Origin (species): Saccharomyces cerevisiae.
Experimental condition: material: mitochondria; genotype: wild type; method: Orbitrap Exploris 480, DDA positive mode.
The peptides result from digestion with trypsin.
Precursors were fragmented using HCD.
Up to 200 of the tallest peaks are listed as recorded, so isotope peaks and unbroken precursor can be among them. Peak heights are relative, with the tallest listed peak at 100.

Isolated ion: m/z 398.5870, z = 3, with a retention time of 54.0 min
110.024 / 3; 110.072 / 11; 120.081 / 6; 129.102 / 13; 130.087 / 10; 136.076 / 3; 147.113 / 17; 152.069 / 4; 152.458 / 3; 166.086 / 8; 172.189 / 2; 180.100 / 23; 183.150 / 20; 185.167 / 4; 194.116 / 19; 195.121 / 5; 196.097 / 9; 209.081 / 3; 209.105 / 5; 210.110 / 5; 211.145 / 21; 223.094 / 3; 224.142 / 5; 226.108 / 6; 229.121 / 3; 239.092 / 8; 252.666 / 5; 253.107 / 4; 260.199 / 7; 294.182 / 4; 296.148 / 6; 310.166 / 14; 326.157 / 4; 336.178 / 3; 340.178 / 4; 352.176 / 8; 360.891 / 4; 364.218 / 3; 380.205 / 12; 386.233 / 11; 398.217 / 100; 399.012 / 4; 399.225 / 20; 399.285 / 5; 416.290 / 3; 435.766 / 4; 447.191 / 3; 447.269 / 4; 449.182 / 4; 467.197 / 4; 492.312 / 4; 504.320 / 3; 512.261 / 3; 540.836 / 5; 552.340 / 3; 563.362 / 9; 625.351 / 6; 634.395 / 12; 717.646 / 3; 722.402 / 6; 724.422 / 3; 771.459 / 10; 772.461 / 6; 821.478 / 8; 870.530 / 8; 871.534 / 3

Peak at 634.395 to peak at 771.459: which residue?
The gap comes to 137.064. The residue that fits is histidine (H), residue mass 137.059.

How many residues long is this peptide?
A total of 11 residues.

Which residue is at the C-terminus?
K = lysine.

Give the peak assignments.
y_1: 147.113
y_2: 260.199
y_4: 416.290
y_5: 563.362
y_6: 634.395
y_7: 771.459
y_7(2+): 386.233
y_8: 870.530
y_8(2+): 435.766
y_9(2+): 492.312
y_10(2+): 540.836
y_10(3+): 360.891
b_2: 211.145
y_1-H2O: 129.102
y_1-NH3: 130.087
a_2: 183.150
imm H: 110.072
imm F: 120.081
y_7 13C: 772.461
y_8 13C: 871.534

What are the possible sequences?
LPLVHAFGVLK
ID confidence: 0.99
Close rivals: none close